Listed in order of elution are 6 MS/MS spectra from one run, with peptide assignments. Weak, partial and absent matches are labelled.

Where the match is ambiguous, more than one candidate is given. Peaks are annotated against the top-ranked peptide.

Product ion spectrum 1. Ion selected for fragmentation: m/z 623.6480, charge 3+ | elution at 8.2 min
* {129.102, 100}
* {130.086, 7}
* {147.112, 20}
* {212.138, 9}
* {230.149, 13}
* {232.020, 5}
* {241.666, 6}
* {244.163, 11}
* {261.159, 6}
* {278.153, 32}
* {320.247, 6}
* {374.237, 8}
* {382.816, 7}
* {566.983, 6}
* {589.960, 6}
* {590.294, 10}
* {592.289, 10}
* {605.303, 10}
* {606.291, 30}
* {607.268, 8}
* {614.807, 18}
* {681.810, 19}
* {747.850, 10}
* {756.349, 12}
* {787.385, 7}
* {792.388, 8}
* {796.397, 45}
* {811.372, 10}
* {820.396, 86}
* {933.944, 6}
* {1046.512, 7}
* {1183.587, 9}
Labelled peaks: 147.112 is y1 +K, 278.153 is y2 +M, 1046.512 is y9, 1183.587 is y10 +H, 592.289 is y10(2+), 820.396 is y15(2+), 589.960 is y16(3+) +K, 230.149 is b2 +TK, 796.397 is b15(2+), 129.102 is y1-H2O, 130.086 is y1-NH3, 747.850 is y13-NH3(2+), 212.138 is b2-H2O, 787.385 is b15-H2O(2+), 590.294 is y16(3+) 13C
Candidate: TKGAQEAHEAVRPTDMK (confidence 90%)
Modifications: none
Mass error: +0.6 ppm
Protein match: DNA topoisomerase 1 (topA, F0RCB6)
Order not shown by the fragments: G3-A7, E9-D15

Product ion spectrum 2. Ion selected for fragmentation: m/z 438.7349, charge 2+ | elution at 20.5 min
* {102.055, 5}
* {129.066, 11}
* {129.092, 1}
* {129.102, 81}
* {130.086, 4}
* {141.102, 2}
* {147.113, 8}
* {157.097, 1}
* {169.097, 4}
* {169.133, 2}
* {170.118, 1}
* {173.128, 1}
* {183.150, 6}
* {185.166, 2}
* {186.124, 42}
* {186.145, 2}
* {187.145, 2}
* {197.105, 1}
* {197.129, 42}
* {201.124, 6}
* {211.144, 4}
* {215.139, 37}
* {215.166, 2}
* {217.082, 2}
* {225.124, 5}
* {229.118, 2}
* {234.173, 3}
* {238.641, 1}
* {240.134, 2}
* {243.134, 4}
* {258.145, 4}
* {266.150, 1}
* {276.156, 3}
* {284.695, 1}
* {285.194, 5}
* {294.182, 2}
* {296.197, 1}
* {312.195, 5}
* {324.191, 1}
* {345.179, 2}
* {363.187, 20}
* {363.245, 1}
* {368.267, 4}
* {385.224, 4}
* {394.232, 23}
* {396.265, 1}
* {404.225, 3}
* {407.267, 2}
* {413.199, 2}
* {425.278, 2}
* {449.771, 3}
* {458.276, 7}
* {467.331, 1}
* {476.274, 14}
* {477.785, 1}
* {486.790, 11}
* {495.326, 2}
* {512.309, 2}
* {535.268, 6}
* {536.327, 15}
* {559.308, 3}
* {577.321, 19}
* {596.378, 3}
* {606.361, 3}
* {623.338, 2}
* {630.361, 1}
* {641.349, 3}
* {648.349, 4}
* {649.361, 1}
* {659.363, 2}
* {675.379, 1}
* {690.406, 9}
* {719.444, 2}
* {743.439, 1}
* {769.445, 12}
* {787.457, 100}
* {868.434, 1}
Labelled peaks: -
Candidate: unassigned
A peptide near this m/z would explain some peaks: EIVGKPLTLSEK/3 at m/z 438.59, with 147.113 is y1, 243.134 is b2, 276.156 is y2, 363.187 is y3, 476.274 is y4, 577.321 is y5, 690.406 is y6, 787.457 is y7

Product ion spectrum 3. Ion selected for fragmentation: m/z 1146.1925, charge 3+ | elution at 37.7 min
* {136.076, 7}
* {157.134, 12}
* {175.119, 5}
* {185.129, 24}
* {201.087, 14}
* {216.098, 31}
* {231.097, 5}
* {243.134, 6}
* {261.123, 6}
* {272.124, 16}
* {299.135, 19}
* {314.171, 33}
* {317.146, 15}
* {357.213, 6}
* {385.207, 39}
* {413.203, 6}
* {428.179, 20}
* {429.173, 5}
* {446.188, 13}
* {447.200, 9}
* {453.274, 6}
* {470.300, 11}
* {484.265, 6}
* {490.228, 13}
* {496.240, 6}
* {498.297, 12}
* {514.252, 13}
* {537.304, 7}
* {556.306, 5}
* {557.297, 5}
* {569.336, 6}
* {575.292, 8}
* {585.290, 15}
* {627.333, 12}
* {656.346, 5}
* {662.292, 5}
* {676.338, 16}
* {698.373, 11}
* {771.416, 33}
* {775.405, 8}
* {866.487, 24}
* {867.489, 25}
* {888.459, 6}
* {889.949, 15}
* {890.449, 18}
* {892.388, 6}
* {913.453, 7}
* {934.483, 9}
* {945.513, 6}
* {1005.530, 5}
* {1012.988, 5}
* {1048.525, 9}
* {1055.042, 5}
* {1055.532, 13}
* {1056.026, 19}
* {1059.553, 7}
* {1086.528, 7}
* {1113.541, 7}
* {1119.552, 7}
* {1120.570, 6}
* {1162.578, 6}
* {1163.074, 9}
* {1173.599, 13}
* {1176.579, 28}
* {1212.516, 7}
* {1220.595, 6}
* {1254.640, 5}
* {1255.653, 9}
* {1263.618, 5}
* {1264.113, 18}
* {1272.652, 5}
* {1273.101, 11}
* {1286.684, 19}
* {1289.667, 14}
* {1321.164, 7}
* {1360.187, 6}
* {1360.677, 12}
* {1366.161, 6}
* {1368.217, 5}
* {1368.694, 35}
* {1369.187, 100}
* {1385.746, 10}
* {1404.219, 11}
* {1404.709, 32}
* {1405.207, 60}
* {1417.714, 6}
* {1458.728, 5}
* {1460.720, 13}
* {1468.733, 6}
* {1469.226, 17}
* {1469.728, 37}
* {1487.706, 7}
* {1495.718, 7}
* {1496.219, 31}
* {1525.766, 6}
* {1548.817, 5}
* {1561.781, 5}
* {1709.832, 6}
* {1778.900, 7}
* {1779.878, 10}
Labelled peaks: -
Candidate: unassigned

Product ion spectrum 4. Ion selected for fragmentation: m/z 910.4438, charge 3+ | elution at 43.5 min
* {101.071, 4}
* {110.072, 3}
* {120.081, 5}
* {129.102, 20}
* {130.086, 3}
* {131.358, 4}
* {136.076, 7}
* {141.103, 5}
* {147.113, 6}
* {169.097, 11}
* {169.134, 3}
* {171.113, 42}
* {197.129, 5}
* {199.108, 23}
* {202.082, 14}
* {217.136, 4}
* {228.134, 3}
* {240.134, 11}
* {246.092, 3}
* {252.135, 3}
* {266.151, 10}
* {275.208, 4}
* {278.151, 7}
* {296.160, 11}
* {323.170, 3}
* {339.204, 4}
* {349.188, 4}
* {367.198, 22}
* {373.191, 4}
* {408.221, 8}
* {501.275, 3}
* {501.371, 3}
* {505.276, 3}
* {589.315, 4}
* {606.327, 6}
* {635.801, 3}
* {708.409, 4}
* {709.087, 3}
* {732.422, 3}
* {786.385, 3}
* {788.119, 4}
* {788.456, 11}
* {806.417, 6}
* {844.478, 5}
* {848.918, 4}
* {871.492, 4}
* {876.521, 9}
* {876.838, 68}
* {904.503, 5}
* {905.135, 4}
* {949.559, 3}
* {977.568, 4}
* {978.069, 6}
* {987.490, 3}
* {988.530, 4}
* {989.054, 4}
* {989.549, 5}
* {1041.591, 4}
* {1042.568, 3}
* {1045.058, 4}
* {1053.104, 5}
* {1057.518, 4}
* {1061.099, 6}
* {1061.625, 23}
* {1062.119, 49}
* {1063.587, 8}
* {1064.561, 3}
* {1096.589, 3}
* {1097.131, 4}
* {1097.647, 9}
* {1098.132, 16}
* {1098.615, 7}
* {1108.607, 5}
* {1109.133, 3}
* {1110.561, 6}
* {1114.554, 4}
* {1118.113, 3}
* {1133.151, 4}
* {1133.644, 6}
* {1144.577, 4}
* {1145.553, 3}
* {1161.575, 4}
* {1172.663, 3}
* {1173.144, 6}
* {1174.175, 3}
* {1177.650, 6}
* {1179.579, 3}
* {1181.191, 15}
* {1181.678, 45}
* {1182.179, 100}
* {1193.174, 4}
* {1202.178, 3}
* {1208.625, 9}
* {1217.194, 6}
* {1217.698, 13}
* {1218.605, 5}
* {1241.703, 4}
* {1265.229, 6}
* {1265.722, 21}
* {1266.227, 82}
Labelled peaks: -
Candidate: none found

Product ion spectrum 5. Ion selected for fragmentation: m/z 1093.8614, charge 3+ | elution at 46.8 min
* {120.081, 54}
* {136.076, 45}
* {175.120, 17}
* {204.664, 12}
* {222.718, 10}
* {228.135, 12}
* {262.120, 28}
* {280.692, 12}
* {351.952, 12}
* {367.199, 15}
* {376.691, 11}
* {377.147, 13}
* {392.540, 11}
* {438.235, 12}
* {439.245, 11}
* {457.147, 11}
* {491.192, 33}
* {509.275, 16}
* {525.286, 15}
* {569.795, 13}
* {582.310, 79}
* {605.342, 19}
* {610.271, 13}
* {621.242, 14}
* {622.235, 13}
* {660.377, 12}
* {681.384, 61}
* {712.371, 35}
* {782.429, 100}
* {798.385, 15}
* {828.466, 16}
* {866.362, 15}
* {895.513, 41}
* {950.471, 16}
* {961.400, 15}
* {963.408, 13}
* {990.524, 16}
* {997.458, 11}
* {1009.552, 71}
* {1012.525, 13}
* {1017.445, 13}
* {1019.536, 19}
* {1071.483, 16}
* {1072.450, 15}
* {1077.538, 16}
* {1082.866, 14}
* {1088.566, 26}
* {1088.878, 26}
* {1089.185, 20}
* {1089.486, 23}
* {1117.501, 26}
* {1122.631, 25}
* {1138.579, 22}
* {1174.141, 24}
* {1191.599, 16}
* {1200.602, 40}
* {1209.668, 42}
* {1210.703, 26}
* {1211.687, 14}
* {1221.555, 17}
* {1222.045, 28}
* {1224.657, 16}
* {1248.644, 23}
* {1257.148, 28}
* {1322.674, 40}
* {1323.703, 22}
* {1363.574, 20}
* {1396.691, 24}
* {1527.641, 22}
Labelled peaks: -
Candidate: no peptide assigned

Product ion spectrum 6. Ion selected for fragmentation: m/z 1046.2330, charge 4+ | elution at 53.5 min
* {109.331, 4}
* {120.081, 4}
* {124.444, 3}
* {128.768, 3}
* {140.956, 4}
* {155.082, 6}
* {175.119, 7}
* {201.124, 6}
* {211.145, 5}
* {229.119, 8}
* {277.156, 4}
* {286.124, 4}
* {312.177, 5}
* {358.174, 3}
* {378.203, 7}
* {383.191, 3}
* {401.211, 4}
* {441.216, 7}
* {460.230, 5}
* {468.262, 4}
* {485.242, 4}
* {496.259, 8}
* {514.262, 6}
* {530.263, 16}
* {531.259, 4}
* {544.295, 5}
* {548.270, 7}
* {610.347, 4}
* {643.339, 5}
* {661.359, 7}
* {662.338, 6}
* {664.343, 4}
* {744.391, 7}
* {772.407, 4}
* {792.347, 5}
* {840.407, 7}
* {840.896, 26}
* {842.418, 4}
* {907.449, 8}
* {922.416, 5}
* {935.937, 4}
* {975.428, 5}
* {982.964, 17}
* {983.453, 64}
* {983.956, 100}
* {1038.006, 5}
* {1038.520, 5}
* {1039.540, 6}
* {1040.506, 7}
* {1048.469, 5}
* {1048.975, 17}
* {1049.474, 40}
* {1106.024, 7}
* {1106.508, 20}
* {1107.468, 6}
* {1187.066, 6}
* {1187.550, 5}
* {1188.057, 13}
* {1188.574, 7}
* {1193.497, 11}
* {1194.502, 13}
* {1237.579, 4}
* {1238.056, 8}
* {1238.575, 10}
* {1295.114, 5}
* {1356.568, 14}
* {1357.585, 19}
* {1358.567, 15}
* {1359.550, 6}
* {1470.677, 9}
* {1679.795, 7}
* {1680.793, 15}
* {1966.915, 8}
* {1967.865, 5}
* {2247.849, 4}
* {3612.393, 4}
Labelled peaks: -
Candidate: no reliable match
A peptide near this m/z would explain some peaks: EVFTALTYLMPGMPLIYSGQEYDMAHR/3 at m/z 1045.17, with 175.119 is y1, 229.119 is b2, 312.177 is y2, 548.270 is b5, 661.359 is b6, 792.347 is y6, 1193.497 is y10, 1356.568 is y11, 1679.795 is y14

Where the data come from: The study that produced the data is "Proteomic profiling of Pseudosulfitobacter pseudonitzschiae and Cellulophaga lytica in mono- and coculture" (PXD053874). Organisms in this study: Cellulophaga lytica and Pseudosulfitobacter pseudonitzschiae. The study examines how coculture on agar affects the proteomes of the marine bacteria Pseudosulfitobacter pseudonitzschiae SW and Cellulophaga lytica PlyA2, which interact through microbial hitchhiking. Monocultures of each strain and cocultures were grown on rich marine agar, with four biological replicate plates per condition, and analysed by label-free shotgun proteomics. The sample: material: cells from agar colonies; medium: RMAR agar (1.2% agar). Digestion: trypsin. Run on Orbitrap Exploris 480, fragmented with HCD.